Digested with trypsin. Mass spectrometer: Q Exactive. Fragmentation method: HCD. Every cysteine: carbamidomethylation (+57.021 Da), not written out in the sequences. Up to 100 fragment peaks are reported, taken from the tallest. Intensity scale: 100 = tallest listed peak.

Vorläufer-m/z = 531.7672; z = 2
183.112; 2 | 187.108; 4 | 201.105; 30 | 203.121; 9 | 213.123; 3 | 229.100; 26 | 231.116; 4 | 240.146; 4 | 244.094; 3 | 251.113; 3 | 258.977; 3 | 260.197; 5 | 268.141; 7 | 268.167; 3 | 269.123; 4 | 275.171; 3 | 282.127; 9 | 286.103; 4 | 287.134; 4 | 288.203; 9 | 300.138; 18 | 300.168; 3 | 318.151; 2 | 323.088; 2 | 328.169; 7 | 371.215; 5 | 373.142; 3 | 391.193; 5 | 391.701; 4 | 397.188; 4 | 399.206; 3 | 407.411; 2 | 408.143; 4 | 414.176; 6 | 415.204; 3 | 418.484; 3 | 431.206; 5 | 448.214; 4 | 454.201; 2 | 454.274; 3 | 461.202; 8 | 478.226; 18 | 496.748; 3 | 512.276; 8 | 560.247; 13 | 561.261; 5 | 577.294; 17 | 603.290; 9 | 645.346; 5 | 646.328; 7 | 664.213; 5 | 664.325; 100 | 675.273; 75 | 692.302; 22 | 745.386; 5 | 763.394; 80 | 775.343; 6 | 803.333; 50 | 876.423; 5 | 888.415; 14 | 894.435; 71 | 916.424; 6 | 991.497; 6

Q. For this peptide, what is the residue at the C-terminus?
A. Arginine, R.

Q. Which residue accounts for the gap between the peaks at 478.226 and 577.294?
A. That is a gap of 99.068, so it matches valine (V) (residue mass 99.068).

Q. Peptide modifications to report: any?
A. No, none.

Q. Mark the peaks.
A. internal VS (187.108), internal PM-CO (201.105), internal MV-CO (203.121), internal PM (229.100), internal MV (231.116), b3-H2O+ (282.127), y2-NH3+ (287.134), b3+ (300.138), internal PMV (328.169), y3+ (391.193), b4+ (399.206), internal PMVS (415.204), y4-NH3+ (461.202), y4+ (478.226), y5+ (577.294), y6+ (664.325), y7-H2O+ (745.386), y7+ (763.394), y8-H2O+ (876.423), b9+ (888.415), y8+ (894.435), y9+ (991.497)

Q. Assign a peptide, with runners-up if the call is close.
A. APMVSVSSER, 99%

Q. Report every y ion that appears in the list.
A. y3, y4, y5, y6, y7, y8 and y9.

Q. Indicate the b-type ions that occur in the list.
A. b3, b4 and b9.

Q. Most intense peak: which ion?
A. It is y6+ at m/z 664.325: the last 6 residues (SVSSER), charge 1+.

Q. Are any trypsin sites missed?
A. It has none.